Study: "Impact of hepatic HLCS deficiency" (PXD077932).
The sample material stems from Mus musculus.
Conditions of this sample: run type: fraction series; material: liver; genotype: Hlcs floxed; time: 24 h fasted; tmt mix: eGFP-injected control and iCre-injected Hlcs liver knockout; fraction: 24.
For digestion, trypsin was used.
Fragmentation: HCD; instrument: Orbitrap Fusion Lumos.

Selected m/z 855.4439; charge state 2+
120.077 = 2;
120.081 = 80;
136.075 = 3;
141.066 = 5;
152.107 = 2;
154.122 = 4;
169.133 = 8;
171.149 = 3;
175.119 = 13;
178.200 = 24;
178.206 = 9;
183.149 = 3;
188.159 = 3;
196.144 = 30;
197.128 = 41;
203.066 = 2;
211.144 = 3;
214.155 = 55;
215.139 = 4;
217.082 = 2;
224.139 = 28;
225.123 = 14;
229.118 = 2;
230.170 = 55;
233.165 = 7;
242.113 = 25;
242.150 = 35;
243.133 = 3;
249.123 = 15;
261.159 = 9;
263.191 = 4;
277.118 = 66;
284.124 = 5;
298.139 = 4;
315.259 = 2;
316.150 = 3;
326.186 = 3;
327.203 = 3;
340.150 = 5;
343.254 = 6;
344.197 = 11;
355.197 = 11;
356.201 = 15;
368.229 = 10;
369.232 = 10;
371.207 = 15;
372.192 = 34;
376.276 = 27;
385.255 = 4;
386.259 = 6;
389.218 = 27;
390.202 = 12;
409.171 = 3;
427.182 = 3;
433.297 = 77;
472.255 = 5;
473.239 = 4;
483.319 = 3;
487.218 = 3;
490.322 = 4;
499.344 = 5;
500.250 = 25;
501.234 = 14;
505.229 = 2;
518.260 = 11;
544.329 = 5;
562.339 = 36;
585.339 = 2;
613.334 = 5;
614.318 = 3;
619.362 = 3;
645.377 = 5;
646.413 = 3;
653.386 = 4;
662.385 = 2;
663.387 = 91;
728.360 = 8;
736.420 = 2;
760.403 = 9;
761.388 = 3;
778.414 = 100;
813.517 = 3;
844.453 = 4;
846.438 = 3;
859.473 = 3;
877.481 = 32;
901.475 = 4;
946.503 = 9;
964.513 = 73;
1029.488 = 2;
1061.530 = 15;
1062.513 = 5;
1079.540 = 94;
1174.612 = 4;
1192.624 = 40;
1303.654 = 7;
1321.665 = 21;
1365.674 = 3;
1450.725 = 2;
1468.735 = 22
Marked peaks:
  376.28 y1
  433.30 y2
  562.34 y3
  663.39 y4
  778.41 y5
  877.48 y6
  964.51 y7
  1079.54 y8
  1192.62 y9
  1321.67 y10
  1468.74 y11
  242.15 b2
  389.22 b3
  518.26 b4
  544.33 y3-H2O
  645.38 y4-H2O
  760.40 y5-H2O
  761.39 y5-NH3
  859.47 y6-H2O
  946.50 y7-H2O
  1061.53 y8-H2O
  1062.51 y8-NH3
  1174.61 y9-H2O
  1303.65 y10-H2O
  1450.73 y11-H2O
  224.14 b2-H2O
  225.12 b2-NH3
  371.21 b3-H2O
  372.19 b3-NH3
  500.25 b4-H2O
  501.23 b4-NH3
  613.33 b5-H2O
  614.32 b5-NH3
  728.36 b6-H2O
  1029.49 b9-H2O
  214.16 a2
  846.44 parent-H2O^2
  203.07 internal DS
  215.14 internal EI-CO
  217.08 internal DT
  229.12 internal ID
  233.17 internal LF-CO
  243.13 internal EI
  249.12 internal FE-CO
  261.16 internal LF
  277.12 internal FE
  298.14 internal IDS-H2O
  316.15 internal IDS
  390.20 internal LFE
  505.23 internal FEID
  120.08 imm F
  230.17 cleaved tag
Assignment: QLFEIDSVDTEGK[TMT6plex], 99%
Elemental formula: C72[13C]4H121N16[15N]O27
Error: +0.6 ppm
Source protein: BAG family molecular chaperone regulator 5 (Bag5, Q8CI32)
Residues: 49-61
Observed mass: 1708.873 Da
Order not fixed by the main ion series: Q1-L2